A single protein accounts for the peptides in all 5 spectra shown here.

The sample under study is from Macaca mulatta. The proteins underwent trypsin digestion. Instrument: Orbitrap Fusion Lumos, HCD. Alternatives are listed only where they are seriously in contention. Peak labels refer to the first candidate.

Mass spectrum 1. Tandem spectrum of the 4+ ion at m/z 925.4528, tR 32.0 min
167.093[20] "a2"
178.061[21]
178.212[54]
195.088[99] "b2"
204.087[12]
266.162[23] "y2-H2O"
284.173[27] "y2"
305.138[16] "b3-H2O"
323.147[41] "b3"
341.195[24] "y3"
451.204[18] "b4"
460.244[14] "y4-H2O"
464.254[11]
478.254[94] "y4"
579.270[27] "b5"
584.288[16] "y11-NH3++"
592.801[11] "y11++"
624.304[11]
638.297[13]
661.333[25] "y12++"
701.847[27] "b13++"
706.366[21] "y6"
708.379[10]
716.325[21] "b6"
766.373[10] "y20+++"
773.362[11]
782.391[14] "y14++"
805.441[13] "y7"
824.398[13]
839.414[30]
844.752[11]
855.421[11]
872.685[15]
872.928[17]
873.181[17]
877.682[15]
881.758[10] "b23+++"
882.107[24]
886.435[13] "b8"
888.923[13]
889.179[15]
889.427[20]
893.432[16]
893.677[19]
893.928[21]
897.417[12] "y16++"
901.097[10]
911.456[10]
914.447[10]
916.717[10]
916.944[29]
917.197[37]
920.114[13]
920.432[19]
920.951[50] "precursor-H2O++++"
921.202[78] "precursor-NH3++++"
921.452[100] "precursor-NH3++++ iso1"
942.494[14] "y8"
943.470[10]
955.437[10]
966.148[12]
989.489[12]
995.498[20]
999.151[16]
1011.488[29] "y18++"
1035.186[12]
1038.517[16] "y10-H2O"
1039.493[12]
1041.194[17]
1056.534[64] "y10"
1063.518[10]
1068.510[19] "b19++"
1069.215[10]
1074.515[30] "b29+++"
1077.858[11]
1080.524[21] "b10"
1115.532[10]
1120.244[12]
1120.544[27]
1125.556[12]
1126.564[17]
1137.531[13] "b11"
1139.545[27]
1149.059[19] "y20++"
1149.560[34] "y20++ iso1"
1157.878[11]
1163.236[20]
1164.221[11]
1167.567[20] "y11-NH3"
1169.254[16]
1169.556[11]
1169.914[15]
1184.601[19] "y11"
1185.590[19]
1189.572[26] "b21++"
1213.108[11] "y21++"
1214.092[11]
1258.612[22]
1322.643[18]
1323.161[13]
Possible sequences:
1. GHQQQHGLGHGHKFKLDDDLEHQGGHVLDHGHK - 99%

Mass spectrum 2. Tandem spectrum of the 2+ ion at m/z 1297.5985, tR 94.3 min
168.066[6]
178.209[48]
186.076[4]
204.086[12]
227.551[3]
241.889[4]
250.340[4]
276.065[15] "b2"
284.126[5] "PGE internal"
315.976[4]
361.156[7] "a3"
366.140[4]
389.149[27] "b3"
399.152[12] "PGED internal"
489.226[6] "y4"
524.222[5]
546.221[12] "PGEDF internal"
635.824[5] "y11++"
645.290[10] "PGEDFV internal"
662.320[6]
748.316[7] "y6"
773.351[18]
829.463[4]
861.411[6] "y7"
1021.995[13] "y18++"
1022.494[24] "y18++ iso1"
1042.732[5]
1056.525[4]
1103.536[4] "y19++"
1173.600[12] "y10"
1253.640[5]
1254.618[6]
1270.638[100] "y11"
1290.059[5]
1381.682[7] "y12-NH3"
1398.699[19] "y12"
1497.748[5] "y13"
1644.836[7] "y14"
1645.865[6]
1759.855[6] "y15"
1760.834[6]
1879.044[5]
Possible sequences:
1. C[Carbamidomethyl]DIYPGEDFVQPPSKIC[Carbamidomethyl]VGC[Carbamidomethyl]PR - 99%

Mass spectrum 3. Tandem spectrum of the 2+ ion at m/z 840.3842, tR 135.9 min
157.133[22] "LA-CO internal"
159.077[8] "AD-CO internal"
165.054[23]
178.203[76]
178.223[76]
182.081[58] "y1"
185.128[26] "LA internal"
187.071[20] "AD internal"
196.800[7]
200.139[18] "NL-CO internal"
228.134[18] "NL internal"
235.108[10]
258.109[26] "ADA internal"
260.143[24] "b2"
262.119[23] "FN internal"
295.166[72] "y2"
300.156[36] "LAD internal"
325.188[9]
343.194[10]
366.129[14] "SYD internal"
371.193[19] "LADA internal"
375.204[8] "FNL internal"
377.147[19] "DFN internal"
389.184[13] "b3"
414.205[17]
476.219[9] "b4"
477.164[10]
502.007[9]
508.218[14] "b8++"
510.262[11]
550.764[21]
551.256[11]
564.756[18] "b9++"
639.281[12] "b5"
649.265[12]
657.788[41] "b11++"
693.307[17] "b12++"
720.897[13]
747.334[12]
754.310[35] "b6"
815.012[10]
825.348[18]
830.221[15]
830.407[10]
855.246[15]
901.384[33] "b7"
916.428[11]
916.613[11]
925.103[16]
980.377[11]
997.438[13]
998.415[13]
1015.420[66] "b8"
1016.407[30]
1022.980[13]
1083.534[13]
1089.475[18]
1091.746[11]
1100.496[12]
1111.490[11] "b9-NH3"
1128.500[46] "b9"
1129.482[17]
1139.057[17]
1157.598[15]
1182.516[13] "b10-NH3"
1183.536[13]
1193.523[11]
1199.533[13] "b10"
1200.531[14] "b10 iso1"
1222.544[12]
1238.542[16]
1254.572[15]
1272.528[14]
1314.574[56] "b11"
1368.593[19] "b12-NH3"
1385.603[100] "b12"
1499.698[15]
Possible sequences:
1. MKESYDFNLADALY - 99%

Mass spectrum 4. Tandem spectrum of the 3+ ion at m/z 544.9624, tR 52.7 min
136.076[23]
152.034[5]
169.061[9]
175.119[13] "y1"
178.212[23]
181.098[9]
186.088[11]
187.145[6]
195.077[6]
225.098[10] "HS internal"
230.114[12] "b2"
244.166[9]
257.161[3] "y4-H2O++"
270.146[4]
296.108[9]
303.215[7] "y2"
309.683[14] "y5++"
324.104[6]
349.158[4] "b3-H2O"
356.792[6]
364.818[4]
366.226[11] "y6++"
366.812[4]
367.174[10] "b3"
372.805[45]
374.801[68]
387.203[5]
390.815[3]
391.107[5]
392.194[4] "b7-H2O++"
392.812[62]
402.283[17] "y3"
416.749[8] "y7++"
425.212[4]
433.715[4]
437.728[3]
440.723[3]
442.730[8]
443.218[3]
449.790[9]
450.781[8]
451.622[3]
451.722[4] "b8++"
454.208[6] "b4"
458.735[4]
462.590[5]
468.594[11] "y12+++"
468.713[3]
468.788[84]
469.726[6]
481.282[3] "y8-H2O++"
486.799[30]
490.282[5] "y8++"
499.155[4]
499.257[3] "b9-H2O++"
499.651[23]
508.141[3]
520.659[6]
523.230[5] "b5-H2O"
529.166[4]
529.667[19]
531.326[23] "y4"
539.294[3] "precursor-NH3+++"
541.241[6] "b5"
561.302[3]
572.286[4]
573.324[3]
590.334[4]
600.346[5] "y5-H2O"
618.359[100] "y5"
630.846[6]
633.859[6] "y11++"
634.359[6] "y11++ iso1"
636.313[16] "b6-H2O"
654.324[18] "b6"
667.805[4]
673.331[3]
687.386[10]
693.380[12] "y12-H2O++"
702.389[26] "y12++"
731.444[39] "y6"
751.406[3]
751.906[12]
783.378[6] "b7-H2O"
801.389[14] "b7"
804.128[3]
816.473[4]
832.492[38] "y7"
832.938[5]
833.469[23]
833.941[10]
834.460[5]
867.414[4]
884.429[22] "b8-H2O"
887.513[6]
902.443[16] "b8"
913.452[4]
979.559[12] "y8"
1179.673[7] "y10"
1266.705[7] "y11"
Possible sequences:
1. TQHSSLFTLSEVKR - 99%

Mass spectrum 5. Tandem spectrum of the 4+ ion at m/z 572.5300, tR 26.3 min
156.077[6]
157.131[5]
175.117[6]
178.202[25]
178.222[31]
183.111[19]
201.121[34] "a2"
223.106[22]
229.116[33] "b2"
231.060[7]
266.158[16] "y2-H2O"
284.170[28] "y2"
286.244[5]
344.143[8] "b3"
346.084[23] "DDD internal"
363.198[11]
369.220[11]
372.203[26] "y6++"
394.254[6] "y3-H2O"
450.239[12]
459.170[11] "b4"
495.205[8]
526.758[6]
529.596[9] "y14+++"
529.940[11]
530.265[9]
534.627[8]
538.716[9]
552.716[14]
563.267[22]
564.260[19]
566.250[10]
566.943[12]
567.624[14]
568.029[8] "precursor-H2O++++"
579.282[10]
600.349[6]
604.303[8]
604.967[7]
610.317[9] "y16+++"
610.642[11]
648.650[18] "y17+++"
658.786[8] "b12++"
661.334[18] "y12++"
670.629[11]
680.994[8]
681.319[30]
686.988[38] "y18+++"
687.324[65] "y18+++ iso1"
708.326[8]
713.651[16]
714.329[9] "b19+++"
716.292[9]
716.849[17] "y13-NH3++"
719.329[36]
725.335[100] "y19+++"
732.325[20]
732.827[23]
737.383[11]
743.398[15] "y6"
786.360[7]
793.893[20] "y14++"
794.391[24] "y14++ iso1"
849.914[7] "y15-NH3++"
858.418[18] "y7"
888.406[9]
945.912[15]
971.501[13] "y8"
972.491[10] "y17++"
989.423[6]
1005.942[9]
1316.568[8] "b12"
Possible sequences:
1. LDDDLEHQGGHVLDHGHKHK - 99%

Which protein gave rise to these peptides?
Cystatin kininogen-type domain-containing protein (KNG1, G7MK69).

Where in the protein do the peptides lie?
TQHSSLFTLSEVKR (171-184), CDIYPGEDFVQPPSKICVGCPR (248-269), GHQQQHGLGHGHKFKLDDDLEHQGGHVLDHGHK (464-496), LDDDLEHQGGHVLDHGHKHK (479-498), MKESYDFNLADALY (631-644).

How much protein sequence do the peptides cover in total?
They cover 85 of 644 residues (13%).